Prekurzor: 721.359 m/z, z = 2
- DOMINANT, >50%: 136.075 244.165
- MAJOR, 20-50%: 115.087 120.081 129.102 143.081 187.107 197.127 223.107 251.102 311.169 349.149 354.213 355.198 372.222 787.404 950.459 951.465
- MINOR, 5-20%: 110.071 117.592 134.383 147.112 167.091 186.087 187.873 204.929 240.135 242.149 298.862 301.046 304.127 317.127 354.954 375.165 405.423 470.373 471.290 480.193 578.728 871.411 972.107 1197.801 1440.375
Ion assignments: y1 147.112, y2 244.165, y3 372.222, y4 471.290, y7 787.404, y8 950.459, b2 143.081, b3 242.149, y1-H2O 129.102, y3-H2O 354.213, y3-NH3 355.198, b4-H2O 311.169, a2 115.087, int(GQ) 186.087, int(VS) 187.107, int(SY-CO) 223.107, int(SY) 251.102, int(GQM) 317.127, int(YGQ) 349.149, imm(Y) 136.075
Putative peptide: AAVSYYGQMVQPK, high
Modified residues: none
Theoretical neutral mass: 1440.7071 Da
Bond coverage: 8 of 12
Measured neutral mass: 1440.703 Da
Residues whose order the peaks leave open: S4-Y5, G7-M9

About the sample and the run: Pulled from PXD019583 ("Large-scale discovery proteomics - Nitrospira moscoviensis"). The sample comes from Nitrospira moscoviensis. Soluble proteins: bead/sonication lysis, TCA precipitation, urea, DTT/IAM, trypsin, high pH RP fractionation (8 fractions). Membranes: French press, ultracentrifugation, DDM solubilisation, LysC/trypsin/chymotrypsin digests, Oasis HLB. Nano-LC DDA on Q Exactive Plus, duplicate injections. Experimental condition: run type: fraction series; strain: M-1; genome: NZ_CP011801.1; material: cells; medium: NOB mineral salts medium with nitrite; setting: membrane bioreactor, steady state; extract: soluble protein fraction, high pH reversed-phase fractionated; fraction: high pH fraction 8. The peptides result from digestion with trypsin.